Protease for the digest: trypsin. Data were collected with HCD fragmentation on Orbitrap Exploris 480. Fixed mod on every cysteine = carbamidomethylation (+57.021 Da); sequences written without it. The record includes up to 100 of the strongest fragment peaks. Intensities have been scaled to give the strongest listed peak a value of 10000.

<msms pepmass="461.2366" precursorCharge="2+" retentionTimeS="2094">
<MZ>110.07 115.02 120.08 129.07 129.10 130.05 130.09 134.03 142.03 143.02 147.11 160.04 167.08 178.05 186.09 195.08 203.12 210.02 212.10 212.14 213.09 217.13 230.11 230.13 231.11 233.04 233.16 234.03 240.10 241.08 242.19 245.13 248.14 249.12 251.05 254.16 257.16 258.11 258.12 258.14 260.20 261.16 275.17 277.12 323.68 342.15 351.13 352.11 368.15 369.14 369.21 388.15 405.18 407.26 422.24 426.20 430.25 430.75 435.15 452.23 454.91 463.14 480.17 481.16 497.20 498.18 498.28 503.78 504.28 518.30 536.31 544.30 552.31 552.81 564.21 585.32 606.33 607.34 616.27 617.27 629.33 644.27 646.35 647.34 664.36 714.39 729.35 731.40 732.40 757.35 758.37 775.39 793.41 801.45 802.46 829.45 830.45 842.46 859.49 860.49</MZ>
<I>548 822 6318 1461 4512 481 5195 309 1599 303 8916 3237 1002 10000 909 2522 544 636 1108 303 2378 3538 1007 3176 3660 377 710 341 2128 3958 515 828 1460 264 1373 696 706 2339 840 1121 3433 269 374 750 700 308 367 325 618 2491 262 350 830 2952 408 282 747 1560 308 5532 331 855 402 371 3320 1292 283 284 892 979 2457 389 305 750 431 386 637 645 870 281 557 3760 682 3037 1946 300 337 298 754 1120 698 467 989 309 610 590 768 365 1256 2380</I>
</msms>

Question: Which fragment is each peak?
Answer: [(147.11, "y1 +K"), (260.20, "y2 +L"), (407.26, "y3 +F"), (536.31, "y4 +E"), (664.36, "y5 +Q"), (793.41, "y6 +E"), (258.11, "b2 +QE"), (129.10, "y1-H2O"), (130.09, "y1-NH3"), (242.19, "y2-H2O"), (518.30, "y4-H2O"), (646.35, "y5-H2O"), (647.34, "y5-NH3"), (323.68, "y5-H2O++"), (775.39, "y6-H2O"), (240.10, "b2-H2O"), (241.08, "b2-NH3"), (368.15, "b3-H2O"), (369.14, "b3-NH3"), (497.20, "b4-H2O"), (498.18, "b4-NH3"), (644.27, "b5-H2O"), (757.35, "b6-H2O"), (230.11, "a2"), (452.23, "parent-H2O++"), (233.16, "internal FL-CO"), (249.12, "internal EF-CO"), (261.16, "internal FL"), (277.12, "internal EF"), (405.18, "internal QEF"), (120.08, "imm. F")]

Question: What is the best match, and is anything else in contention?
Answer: QEQEFLK
Match probability: 99%
Not ruled out: -

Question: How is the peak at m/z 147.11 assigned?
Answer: m/z 147.11 corresponds to y1, i.e. the last residue (K), charge 1+.

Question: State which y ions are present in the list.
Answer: y1, y2, y3, y4, y5 and y6.

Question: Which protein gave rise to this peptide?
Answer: Glycinin G1 (GY1, P04776, Glycine max), residues 188 to 194 (shared; other genes: 1).

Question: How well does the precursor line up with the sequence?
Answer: Against the calculated m/z of 461.2374, the error is -1.8 ppm.